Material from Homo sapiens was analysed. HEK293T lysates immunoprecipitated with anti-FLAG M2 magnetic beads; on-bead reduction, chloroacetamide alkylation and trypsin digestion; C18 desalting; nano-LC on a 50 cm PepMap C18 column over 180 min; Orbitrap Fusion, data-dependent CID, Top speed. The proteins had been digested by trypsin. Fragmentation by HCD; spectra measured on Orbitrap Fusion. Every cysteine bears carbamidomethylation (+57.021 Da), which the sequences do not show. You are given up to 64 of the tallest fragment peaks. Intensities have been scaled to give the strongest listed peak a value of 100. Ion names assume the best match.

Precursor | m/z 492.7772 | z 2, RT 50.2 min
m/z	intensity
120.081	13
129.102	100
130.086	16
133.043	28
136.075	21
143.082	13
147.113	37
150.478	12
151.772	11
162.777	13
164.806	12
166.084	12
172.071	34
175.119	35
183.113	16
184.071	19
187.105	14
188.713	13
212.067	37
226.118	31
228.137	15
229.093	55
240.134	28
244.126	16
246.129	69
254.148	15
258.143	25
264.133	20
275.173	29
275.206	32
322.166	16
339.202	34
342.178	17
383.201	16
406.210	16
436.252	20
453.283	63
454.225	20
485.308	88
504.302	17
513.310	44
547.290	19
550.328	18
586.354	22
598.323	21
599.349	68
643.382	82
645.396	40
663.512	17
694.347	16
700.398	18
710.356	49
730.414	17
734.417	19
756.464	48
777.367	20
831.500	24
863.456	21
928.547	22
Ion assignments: y1 +K at 147.113, y2 +Q at 275.173, y4 +PL at 485.308, y5 +T at 586.354, y6 +G at 643.382, y7 +L at 756.464, b2 +NN at 229.093, b3 +L at 342.178, y1-H2O at 129.102, y1-NH3 at 130.086, y2-NH3 at 258.143, b2-NH3 at 212.067, PLQ internal at 339.202
Assignment: NNLGTPLQK
Est. probability: 0.99
Formula: C42H73N13O14
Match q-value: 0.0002
Neutral mass: 983.540 Da
Probable co-eluting peptide: KNPLPPSVGVVDKK, 3+, precursor 493.30. Ions: y2 at 275.206, b4 at 453.283, y6 at 645.396, b7 at 734.417, y8 at 831.500, y9 at 928.547